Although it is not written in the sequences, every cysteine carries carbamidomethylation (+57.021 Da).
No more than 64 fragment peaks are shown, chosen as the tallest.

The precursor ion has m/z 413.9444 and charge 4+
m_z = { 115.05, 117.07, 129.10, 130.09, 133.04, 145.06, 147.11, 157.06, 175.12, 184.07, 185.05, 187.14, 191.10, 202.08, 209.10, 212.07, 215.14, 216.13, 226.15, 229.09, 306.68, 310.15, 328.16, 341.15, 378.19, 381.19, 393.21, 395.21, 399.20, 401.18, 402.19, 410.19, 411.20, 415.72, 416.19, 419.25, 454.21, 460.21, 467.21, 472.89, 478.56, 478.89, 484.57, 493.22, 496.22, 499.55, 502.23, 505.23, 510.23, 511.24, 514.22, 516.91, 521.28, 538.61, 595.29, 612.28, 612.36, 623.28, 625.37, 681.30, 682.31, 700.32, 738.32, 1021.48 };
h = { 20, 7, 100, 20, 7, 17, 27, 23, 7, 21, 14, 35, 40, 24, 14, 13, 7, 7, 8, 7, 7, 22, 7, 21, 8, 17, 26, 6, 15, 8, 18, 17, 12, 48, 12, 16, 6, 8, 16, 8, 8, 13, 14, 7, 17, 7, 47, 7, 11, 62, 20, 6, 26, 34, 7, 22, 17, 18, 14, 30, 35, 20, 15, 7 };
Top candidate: SNNTSKPSHSVDAHTA
Probability: 0.90
Competing matches: -
PTMs: none | Molecular formula: C66H105N23O27 | Precursor mass error: -3.9 ppm | Matched intensity: 36% | Precursor neutral mass: 1651.748 Da | Residues whose order the peaks leave open: S1-N2, N3-K6, P7-H9, S10-V11, T15-A16
Assignments:
184.07	b2-H2O
185.05	b2-NH3
191.10	y2
202.08	b2
310.15	y3-H2O
328.16	y3
381.19	y4-H2O
399.20	y4
410.19	y8-H2O++
411.20	internal-SHSV
484.57	y14+++
496.22	y5-H2O
502.23	y10-H2O++
511.24	y10++
514.22	y5
595.29	y6-H2O
623.28	internal-PSHSVD
682.31	y7-H2O
700.32	y7

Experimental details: Organism(s): Homo sapiens. Sample conditions: strain: K562; treatment: none (nuclear proteome); extract: nuclear extract, FASP digest; method: label-free, UPS2 spike-in. The peptide ions were fragmented by HCD.